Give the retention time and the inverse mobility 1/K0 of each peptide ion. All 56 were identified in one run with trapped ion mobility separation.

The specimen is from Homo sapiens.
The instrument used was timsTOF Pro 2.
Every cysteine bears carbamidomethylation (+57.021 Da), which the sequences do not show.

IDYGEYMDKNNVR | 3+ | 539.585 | 49.9 min | 0.824
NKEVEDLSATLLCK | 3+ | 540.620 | 62.4 min | 0.856
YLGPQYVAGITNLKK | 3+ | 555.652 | 64.8 min | 0.893
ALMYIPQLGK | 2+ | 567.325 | 74.5 min | 0.921
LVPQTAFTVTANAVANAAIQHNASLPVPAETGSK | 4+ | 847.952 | 91.4 min | 1.034
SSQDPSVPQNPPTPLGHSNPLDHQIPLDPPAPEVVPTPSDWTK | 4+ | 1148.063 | 86.8 min | 0.986
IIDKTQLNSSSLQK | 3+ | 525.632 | 40.7 min | 0.850
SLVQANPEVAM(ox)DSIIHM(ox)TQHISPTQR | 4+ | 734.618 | 65.9 min | 1.000
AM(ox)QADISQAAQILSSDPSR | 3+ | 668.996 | 69.1 min | 0.976
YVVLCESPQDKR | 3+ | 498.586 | 39.1 min | 0.819
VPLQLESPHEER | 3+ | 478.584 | 44.4 min | 0.843
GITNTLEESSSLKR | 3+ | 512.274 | 47.9 min | 0.839
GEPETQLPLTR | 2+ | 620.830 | 53.5 min | 0.941
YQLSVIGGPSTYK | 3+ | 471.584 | 58.7 min | 0.806
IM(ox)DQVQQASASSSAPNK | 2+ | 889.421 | 32.0 min | 1.083
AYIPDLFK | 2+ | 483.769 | 75.1 min | 0.842
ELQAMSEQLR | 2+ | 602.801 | 50.1 min | 0.942
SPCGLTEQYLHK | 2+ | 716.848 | 47.4 min | 1.038
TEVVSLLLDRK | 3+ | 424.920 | 65.7 min | 0.785
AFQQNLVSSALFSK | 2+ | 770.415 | 76.7 min | 1.070
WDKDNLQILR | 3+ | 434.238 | 59.1 min | 0.816
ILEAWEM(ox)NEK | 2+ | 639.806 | 54.1 min | 0.977
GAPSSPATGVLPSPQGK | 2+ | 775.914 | 53.2 min | 1.037
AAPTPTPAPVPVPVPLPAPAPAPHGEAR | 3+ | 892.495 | 77.9 min | 1.039
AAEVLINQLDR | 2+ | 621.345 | 61.3 min | 0.980
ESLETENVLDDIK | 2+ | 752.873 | 71.1 min | 1.069
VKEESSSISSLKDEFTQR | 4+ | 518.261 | 54.8 min | 0.845
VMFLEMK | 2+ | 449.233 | 66.0 min | 0.827
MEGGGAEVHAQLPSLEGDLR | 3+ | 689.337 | 66.5 min | 0.914
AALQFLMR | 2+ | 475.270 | 68.7 min | 0.846
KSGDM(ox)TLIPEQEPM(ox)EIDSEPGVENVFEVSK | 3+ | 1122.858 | 80.6 min | 1.101
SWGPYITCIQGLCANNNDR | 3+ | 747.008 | 80.3 min | 0.976
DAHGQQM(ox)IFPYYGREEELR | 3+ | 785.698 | 59.9 min | 1.023
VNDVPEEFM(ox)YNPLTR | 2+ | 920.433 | 74.5 min | 1.132
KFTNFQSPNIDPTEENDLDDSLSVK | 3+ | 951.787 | 74.6 min | 1.023
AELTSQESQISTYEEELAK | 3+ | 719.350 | 72.2 min | 0.987
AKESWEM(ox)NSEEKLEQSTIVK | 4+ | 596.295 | 54.1 min | 0.910
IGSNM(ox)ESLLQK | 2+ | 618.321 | 43.8 min | 0.960
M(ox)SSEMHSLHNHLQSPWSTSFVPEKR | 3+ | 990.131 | 53.6 min | 1.119
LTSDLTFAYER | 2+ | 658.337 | 63.6 min | 0.972
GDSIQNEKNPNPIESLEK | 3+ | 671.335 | 54.8 min | 0.897
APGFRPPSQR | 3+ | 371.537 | 30.6 min | 0.700
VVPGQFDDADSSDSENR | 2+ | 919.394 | 45.5 min | 1.091
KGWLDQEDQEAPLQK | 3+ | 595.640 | 55.6 min | 0.948
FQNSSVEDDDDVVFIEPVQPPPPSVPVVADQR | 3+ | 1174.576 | 90.6 min | 1.144
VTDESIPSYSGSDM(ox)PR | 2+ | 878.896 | 48.8 min | 1.099
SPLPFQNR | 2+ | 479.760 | 49.3 min | 0.849
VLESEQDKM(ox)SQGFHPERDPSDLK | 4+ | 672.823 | 41.2 min | 0.949
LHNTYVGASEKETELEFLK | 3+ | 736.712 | 60.5 min | 0.948
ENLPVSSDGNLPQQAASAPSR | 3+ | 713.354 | 57.2 min | 0.927
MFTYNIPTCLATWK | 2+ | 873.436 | 87.9 min | 1.102
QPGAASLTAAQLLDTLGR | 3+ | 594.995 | 88.0 min | 0.891
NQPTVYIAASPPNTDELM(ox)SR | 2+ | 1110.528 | 66.5 min | 1.250
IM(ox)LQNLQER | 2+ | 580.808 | 48.6 min | 0.937
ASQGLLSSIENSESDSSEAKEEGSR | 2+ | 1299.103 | 58.4 min | 1.380
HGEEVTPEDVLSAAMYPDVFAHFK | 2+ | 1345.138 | 96.3 min | 1.349